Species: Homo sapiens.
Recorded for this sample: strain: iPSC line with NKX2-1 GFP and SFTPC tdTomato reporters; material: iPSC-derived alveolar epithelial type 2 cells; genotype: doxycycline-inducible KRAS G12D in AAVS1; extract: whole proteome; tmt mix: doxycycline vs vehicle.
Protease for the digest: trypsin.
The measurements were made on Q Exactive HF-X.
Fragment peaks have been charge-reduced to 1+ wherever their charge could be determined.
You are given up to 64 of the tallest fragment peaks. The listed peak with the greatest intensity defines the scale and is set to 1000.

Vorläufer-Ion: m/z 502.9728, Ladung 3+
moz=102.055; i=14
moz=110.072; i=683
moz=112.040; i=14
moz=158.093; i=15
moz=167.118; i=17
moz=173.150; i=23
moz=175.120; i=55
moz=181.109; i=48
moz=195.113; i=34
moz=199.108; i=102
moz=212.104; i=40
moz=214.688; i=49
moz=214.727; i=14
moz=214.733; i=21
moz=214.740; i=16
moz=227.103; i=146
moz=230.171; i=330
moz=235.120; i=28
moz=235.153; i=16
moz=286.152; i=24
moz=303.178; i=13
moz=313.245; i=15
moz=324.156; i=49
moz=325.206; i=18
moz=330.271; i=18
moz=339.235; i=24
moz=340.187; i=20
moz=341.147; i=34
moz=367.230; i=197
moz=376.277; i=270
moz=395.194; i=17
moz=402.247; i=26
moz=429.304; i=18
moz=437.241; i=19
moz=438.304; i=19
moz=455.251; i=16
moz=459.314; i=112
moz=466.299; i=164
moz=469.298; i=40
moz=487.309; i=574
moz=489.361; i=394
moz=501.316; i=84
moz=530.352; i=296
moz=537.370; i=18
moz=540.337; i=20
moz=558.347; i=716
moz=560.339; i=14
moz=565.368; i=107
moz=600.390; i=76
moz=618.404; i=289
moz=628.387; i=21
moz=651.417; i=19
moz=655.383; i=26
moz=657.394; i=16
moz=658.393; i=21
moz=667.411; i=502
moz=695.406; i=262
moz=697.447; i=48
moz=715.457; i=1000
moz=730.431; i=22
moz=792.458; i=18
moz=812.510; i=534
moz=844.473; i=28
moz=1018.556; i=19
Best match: [Acetyl]-SK[TMT6plex]AHPPELK[TMT6plex]
P(correct): 0.99
Molecular formula: C63[13C]8H117N15[15N]2O18
Precursor error: -0.4 ppm
Bonds covered: 7 of 8
Measured neutral mass: 1505.897 Da
Stretches of unproven order: S1-K2
Peak assignments:
moz=102.055; i=14; assignment=a(1)
moz=110.072; i=683; assignment=H immonium
moz=112.040; i=14; assignment=unknown
moz=158.093; i=15; assignment=unknown
moz=167.118; i=17; assignment=int(PP-CO)
moz=173.150; i=23; assignment=unknown
moz=175.120; i=55; assignment=unknown
moz=181.109; i=48; assignment=unknown
moz=195.113; i=34; assignment=int(PP)
moz=199.108; i=102; assignment=int(PE-CO)
moz=212.104; i=40; assignment=unknown
moz=214.688; i=49; assignment=unknown
moz=214.727; i=14; assignment=unknown
moz=214.733; i=21; assignment=unknown
moz=214.740; i=16; assignment=unknown
moz=227.103; i=146; assignment=int(PE)
moz=230.171; i=330; assignment=tag ion
moz=235.120; i=28; assignment=int(HP)
moz=235.153; i=16; assignment=b(2)-H2O++
moz=286.152; i=24; assignment=unknown
moz=303.178; i=13; assignment=unknown
moz=313.245; i=15; assignment=unknown
moz=324.156; i=49; assignment=int(PPE)
moz=325.206; i=18; assignment=unknown
moz=330.271; i=18; assignment=unknown
moz=339.235; i=24; assignment=unknown
moz=340.187; i=20; assignment=int(PEL)
moz=341.147; i=34; assignment=unknown
moz=367.230; i=197; assignment=unknown
moz=376.277; i=270; assignment=y(1)
moz=395.194; i=17; assignment=unknown
moz=402.247; i=26; assignment=unknown
moz=429.304; i=18; assignment=int(K[TMT6plex]A)
moz=437.241; i=19; assignment=int(PPEL)
moz=438.304; i=19; assignment=unknown
moz=455.251; i=16; assignment=unknown
moz=459.314; i=112; assignment=a(2)
moz=466.299; i=164; assignment=unknown
moz=469.298; i=40; assignment=b(2)-H2O
moz=487.309; i=574; assignment=b(2)
moz=489.361; i=394; assignment=y(2)
moz=501.316; i=84; assignment=unknown
moz=530.352; i=296; assignment=a(3)
moz=537.370; i=18; assignment=unknown
moz=540.337; i=20; assignment=b(3)-H2O
moz=558.347; i=716; assignment=b(3)
moz=560.339; i=14; assignment=unknown
moz=565.368; i=107; assignment=unknown
moz=600.390; i=76; assignment=y(3)-H2O
moz=618.404; i=289; assignment=y(3)
moz=628.387; i=21; assignment=unknown
moz=651.417; i=19; assignment=unknown
moz=655.383; i=26; assignment=unknown
moz=657.394; i=16; assignment=unknown
moz=658.393; i=21; assignment=unknown
moz=667.411; i=502; assignment=a(4)
moz=695.406; i=262; assignment=b(4)
moz=697.447; i=48; assignment=y(4)-H2O
moz=715.457; i=1000; assignment=y(4)
moz=730.431; i=22; assignment=unknown
moz=792.458; i=18; assignment=b(5)
moz=812.510; i=534; assignment=y(5)
moz=844.473; i=28; assignment=unknown
moz=1018.556; i=19; assignment=b(7)